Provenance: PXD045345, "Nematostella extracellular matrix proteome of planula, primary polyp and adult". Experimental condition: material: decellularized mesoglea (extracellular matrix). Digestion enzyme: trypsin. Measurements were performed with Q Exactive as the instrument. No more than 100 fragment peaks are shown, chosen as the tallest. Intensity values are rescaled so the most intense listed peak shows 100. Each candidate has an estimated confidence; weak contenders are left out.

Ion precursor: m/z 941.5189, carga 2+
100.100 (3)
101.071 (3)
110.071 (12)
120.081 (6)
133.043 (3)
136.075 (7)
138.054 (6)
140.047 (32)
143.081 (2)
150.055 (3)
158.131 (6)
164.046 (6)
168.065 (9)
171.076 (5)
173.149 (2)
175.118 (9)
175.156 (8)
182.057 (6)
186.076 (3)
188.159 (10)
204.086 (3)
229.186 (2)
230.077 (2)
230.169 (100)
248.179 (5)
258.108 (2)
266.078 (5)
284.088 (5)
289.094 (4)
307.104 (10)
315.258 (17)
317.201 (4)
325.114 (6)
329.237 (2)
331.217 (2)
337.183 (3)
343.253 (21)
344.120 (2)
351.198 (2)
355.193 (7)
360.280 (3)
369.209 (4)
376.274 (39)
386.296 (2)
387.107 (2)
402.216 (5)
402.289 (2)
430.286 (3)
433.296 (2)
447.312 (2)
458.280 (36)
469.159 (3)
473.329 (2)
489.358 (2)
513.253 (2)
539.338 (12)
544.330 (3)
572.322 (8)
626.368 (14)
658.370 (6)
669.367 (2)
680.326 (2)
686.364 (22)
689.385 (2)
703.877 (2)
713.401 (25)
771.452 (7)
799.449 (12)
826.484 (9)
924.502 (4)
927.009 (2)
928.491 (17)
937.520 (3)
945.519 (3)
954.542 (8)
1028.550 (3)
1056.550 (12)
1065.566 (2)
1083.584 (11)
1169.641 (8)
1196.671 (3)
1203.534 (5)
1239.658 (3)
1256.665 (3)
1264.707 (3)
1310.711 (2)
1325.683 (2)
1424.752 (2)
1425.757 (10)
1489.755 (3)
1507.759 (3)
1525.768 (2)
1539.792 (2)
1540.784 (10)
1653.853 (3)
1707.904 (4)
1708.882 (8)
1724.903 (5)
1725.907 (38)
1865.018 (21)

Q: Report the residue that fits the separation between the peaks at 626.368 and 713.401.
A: A gap of 87.033 fits serine (S), residue mass 87.032.

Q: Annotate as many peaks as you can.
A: 376.274 y(1), 539.338 y(2), 626.368 y(3), 713.401 y(4), 826.484 y(5), 954.542 y(6), 1083.584 y(7), 1196.671 y(8), 1310.711 y(9), 1424.752 y(10), 1539.792 y(11), 343.253 b(1), 458.280 b(2), 572.322 b(3), 686.364 b(4), 799.449 b(5), 928.491 b(6), 1056.550 b(7), 1169.641 b(8), 1256.665 b(9), 937.520 y(6)-NH3, 1065.566 y(7)-H2O, 703.877 y(10)-H2O^2, 1325.683 b(10)-H2O, 315.258 a(1), 430.286 a(2), 544.330 a(3), 658.370 a(4), 771.452 a(5), 1028.550 a(7), 344.120 internal-DNN, 101.071 imm Q, 136.075 imm Y, 230.169 intact tag

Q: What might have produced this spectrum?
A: (tmt)-IDNNIEQISSYK(tmt) (near certain)

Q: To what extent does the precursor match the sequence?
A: Calculation gives m/z 941.5197, hence an error of -0.9 ppm.

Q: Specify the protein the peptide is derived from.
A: Keratin, type I cytoskeletal 10 (KRT10, P13645, Homo sapiens), residues 351 to 362.

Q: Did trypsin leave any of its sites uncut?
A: No.

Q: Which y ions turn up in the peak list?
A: y1, y2, y3, y4, y5, y6, y7, y8, y9, y10 and y11.